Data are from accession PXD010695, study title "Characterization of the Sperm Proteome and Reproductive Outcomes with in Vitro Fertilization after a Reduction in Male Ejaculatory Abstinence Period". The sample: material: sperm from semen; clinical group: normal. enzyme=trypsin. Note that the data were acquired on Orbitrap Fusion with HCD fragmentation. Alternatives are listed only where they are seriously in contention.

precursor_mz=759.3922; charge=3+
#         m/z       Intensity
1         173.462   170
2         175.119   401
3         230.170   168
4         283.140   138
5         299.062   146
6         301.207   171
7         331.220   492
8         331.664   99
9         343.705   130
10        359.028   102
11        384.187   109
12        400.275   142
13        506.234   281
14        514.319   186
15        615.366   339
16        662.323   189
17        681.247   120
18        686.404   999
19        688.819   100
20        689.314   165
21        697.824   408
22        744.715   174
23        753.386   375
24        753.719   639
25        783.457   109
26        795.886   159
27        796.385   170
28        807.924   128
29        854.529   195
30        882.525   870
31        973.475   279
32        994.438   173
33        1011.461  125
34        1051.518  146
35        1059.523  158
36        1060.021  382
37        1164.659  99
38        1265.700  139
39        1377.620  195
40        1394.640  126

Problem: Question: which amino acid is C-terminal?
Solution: R, arginine.

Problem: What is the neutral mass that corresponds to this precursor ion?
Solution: In daltons, 2275.155, from (m/z − 1.00728) × 3.

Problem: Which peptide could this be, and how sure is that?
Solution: [TMT6plex]-AVNTAPVPGQTPHDESDRR
Posterior probability: 99%

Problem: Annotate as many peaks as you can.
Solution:
175.119  y1
230.170  whole tag
283.140  internal PGQ
301.207  b1
331.220  y2
331.664  y5^2
384.187  internal NTAP
400.275  b2
506.234  y8^2
514.319  b3
615.366  b4
662.323  y5
681.247  internal PHDESD
686.404  b5
688.819  y12-18^2
689.314  y12-17^2
697.824  y12^2
753.386  precursor-18^3
753.719  precursor-17^3
783.457  b6
795.886  y14^2
796.385  y14^2+i
807.924  b14^2
854.529  a7
882.525  b7
973.475  b17^2
994.438  y8-17
1011.461  y8
1051.518  b18^2
1164.659  b10
1265.700  b11
1377.620  y12-17
1394.640  y12

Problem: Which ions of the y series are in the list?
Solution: y1, y2, y5, y8, y12 and y14.

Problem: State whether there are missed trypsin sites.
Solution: Cleavage was missed after R18, for a total of 1.

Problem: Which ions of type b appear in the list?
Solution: b1, b2, b3, b4, b5, b6, b7, b10, b11, b14, b17 and b18.